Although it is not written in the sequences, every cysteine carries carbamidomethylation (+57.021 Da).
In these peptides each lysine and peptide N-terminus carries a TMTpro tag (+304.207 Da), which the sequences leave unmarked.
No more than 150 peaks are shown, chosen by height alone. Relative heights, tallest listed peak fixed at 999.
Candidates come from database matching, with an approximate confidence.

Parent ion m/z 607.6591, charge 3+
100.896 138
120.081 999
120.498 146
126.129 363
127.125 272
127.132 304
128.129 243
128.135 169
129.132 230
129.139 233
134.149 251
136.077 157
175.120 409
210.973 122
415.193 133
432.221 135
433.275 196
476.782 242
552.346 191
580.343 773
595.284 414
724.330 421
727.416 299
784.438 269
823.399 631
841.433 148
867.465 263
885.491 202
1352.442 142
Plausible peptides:
- AGFFGTIVEYGAER (almost certain, 99%)
Modified residues: only the fixed ones; Calculated mass: 1819.9429 Da; Precursor error: +6.9 ppm; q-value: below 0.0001; Protein match: DnaJ homolog subfamily C member 11 (Dnajc11, Q5U458); Residues: 328-341; Neutral mass: 1819.955 Da; Order not fixed by the main ion series: A1-G2, G11-E13
Ion assignments: 120.081 (imm F), 126.129 (tag reporter), 127.125 (tag reporter), 127.132 (tag reporter), 128.129 (tag reporter), 128.135 (tag reporter), 129.132 (tag reporter), 129.139 (tag reporter), 134.149 (tag reporter), 136.077 (imm Y), 175.120 (y1), 415.193 (y4-NH3), 432.221 (y4), 433.275 (b2), 552.346 (a3), 580.343 (b3), 595.284 (y5), 724.330 (y6), 727.416 (b4), 784.438 (b5), 823.399 (y7), 867.465 (b6-H2O), 885.491 (b6)

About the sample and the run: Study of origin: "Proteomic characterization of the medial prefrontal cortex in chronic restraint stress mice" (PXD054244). The sample was sourced from Mus musculus. Sample details: material: medial prefrontal cortex. Protein cleavage by trypsin. Instrument of acquisition: Orbitrap Fusion Lumos.